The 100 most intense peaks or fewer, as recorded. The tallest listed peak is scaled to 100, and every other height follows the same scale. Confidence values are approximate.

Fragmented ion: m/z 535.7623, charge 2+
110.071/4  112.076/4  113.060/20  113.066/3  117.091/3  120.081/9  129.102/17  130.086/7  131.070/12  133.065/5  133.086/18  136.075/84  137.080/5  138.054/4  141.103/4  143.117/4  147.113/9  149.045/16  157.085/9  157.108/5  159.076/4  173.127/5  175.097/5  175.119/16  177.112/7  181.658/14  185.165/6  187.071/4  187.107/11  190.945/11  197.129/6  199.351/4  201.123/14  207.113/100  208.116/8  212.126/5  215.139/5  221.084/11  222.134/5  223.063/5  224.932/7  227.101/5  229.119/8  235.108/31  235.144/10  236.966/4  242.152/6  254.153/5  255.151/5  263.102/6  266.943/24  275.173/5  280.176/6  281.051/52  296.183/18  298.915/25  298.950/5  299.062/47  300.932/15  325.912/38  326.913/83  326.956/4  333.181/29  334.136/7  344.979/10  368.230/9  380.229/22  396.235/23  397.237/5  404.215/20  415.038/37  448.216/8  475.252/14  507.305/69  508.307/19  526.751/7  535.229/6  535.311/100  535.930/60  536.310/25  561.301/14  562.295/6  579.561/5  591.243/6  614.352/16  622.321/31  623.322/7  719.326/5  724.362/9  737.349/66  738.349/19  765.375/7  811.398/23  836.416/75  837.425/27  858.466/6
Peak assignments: 207.113 [a2] | 136.075 [immonium Y] | 836.416 [y8] | 737.349 [y7] | 622.321 [y6] | 235.108 [b2] | 333.181 [y3] | 837.425 [y8 isotope] | 404.215 [y4] | 738.349 [y7 isotope] | 129.102 [y1-H2O] | 475.252 [y5] | 120.081 [immonium F] | 147.113 [y1] | 208.116 [a2 isotope] | 623.322 [y6 isotope] | 130.086 [y1-NH3] | 137.080 [immonium Y isotope]
Candidate sequences: {"AYVDFAAGEK": 0.99}
Calculated monoisotopic mass: 1069.5080 Da | Precursor error: +1.9 ppm | Matched intensity: 33% | Cleavages seen: 7 of 9 | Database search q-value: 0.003 | From protein: KsdD-like steroid dehydrogenase Rv0785 (Rv0785, P71838) | Measured neutral mass: 1069.510 Da | Stretches of unproven order: A1-Y2, G8-E9

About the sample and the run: The analysed material came from Mycobacterium tuberculosis H37Rv. Digestion of the proteins employed trypsin. Which instrument? Orbitrap Eclipse.